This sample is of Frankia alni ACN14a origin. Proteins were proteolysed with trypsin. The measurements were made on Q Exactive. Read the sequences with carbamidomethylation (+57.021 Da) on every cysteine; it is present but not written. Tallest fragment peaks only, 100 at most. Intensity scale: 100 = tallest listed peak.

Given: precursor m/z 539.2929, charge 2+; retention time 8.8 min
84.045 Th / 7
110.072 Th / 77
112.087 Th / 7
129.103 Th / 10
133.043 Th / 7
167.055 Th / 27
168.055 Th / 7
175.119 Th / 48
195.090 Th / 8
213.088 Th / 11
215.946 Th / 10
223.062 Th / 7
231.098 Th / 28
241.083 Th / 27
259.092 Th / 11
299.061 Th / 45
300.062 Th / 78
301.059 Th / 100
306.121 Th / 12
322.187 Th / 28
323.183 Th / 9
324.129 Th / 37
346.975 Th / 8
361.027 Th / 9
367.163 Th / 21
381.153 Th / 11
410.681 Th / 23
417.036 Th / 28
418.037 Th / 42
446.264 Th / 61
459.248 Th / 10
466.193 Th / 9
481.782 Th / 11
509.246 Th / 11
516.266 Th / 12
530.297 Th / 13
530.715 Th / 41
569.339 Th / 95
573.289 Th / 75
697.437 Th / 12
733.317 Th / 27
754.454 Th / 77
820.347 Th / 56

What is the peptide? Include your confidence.
DAHGKPSPLR
Match confidence: 99%
Other contenders: n/a

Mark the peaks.
110.072 = Imm-H; 112.087 = Imm-R-NH3; 175.119 = y1; 306.121 = b3-H2O; 323.183 = int(HGK); 324.129 = b3; 381.153 = b4; 446.264 = y8++; 481.782 = y9++; 509.246 = b5; 530.297 = precursor-H2O++; 569.339 = y5; 697.437 = y6; 754.454 = y7
Further peaks fit a co-eluting peptide: EESCGGHFR, 2+, precursor 539.72. Ions: 259.092 = b2; 322.187 = y2; 459.248 = y3; 516.266 = y4; 573.289 = y5; 733.317 = y6